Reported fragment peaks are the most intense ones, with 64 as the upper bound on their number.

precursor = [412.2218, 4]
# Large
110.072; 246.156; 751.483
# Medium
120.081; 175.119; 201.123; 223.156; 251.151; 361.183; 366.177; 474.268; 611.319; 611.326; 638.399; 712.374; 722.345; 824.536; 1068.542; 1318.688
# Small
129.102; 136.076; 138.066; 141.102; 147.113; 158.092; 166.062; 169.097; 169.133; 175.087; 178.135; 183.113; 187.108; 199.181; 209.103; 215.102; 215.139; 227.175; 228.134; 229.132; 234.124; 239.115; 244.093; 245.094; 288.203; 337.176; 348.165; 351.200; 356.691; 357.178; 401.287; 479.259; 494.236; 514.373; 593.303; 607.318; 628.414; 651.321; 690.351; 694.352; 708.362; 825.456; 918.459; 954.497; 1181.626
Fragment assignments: 175.119: y1 +R, 246.156: y2 +A, 361.183: y3 +D, 474.268: y4 +L, 611.326: y5 +H, 712.374: y6 +T, 356.691: y6(2+), 825.456: y7 +L, 954.497: y8 +E, 1068.542: y9 +N, 1181.626: y10 +I, 1318.688: y11 +H, 215.102: b2 +VD, 158.092: y1-17, 229.132: y2-17, 187.108: a2, 215.139: int(LT), 223.156: int(LH-28), 228.134: int(IN), 239.115: int(TH), 244.093: int(NE), 251.151: int(LH), 357.178: int(INE), 366.177: int(DLH), 479.259: int(DLHI), 494.236: int(HINE), 110.072: immonium H
Best hit: VDLHINELTHLDAR
ID confidence: very high, 99%
Monoisotopic mass: 1644.8584 Da
Precursor mass error: -0.2 ppm
Intensity explained: 57%
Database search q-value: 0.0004
Measured neutral mass: 1644.858 Da
Residues whose order the peaks leave open: V1-D2

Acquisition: Species listed for the study: Spodoptera frugiperda and Trichoplusia ni. Sample details: strain: Sf21; material: cells; extract: tryptic peptides, high pH reversed-phase prefractionated; method: MaxQuant Andromeda peak list, HCD FTMS. For digestion, trypsin was used. The peak lists were processed by MaxQuant, which moves fragments of known charge to their 1+ m/z.